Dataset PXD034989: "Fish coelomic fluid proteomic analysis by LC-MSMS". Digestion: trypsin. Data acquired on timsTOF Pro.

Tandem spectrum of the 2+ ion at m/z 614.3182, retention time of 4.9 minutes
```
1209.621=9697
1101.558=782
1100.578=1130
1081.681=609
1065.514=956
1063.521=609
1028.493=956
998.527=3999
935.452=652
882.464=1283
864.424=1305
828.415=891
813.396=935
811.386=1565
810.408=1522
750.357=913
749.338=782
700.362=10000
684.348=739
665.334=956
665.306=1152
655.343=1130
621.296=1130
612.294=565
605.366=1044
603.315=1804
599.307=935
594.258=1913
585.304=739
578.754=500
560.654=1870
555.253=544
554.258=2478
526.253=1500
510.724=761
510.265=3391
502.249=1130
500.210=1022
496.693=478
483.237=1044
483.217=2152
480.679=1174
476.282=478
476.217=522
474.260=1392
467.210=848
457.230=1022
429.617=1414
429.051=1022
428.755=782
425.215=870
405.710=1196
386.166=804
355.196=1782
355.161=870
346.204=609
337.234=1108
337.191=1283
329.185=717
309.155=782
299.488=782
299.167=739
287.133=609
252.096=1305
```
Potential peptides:
  QTGLQPEQQAK (99%)
Modifications: none | Elemental formula: C51H86N16O19 | Calculated mass: 1226.6255 Da | Mass error: -3.0 ppm | Intensity explained: 40% | From protein: Venom factor isoform X1 (LOC106592053, A0ABM3DZ83) | Location: 465-475
Peak assignments:
346.204: y3
474.260: y4
603.315: y5
700.362: y6
828.415: y7
998.527: y9
287.133: b3
329.185: y3-NH3
457.230: y4-NH3
585.304: y5-H2O
810.408: y7-H2O
811.386: y7-NH3
405.710: y7-H2O(2+)
510.265: b5-H2O
864.424: b8-H2O
1063.521: b10-H2O
299.167: internal GLQ
355.161: internal QPE
386.166: internal EQQ
483.217: internal QPEQ